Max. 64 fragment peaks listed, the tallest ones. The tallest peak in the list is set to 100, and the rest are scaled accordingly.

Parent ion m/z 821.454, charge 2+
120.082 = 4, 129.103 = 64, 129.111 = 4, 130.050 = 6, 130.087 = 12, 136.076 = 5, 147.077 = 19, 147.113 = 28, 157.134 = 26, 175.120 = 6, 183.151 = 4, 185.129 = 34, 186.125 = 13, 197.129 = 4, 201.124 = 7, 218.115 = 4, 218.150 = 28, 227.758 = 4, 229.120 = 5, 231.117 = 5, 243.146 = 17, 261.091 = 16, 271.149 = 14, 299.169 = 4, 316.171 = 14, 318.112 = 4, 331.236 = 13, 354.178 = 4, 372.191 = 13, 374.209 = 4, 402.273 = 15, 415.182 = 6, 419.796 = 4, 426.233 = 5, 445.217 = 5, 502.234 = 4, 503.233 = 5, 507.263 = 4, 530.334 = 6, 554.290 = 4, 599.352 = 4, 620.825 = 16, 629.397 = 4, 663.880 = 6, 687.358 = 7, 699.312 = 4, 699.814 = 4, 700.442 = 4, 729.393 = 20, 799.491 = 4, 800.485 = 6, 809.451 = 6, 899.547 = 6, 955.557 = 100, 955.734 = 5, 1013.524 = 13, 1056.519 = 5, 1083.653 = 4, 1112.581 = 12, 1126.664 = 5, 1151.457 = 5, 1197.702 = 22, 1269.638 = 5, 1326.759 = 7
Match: ALMEGGKPSAAVQALAK, 0.99
Molecular formula: C71H124N20O22S | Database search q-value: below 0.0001 | Protein: RNA polymerase-associated protein RapA (MXAN_0737, Q1DEC0) | Protein positions: 365-381 | Protein's organism: Myxococcus xanthus | Order taken from the database: A1-L2, P8-A10
Fragment matches:
120.082 = 4 none, 129.103 = 64 y1-H2O, 129.111 = 4 none, 130.050 = 6 none, 130.087 = 12 y1-NH3, 136.076 = 5 none, 147.077 = 19 none, 147.113 = 28 y1, 157.134 = 26 a2, 175.120 = 6 none, 183.151 = 4 none, 185.129 = 34 b2, 186.125 = 13 GK internal, 197.129 = 4 none, 201.124 = 7 y2-NH3, 218.115 = 4 none, 218.150 = 28 y2, 227.758 = 4 none, 229.120 = 5 none, 231.117 = 5 none, 243.146 = 17 GGK internal, 261.091 = 16 ME internal, 271.149 = 14 none, 299.169 = 4 none, 316.171 = 14 b3, 318.112 = 4 MEG internal, 331.236 = 13 y3, 354.178 = 4 none, 372.191 = 13 EGGK internal, 374.209 = 4 none, 402.273 = 15 y4, 415.182 = 6 none, 419.796 = 4 none, 426.233 = 5 none, 445.217 = 5 b4, 502.234 = 4 b5, 503.233 = 5 none, 507.263 = 4 b11^2+, 530.334 = 6 y5, 554.290 = 4 none, 599.352 = 4 y13^2+, 620.825 = 16 b13^2+, 629.397 = 4 y6, 663.880 = 6 y14^2+, 687.358 = 7 b7, 699.312 = 4 none, 699.814 = 4 none, 700.442 = 4 y7, 729.393 = 20 y15^2+, 799.491 = 4 none, 800.485 = 6 none, 809.451 = 6 none, 899.547 = 6 none, 955.557 = 100 y10, 955.734 = 5 none, 1013.524 = 13 b11, 1056.519 = 5 none, 1083.653 = 4 y11, 1112.581 = 12 b12, 1126.664 = 5 none, 1151.457 = 5 none, 1197.702 = 22 y13, 1269.638 = 5 none, 1326.759 = 7 y14

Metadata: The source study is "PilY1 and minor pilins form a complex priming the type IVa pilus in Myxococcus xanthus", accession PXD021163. The specimen is from Myxococcus xanthus DK 1622. The study asks how PilY1 and four minor pilins contribute to type IVa pilus extension in Myxococcus xanthus. Label-free proteomics was used on whole-cell extracts of cells grown on CTT agar and on pull-downs of tagged PilY1.3 or PilW3 against tagged GFP controls, to find interaction partners within the pilus machine. Sample details: strain: DK1622 derivative. The digest was prepared with trypsin. Instrument of acquisition: Q Exactive.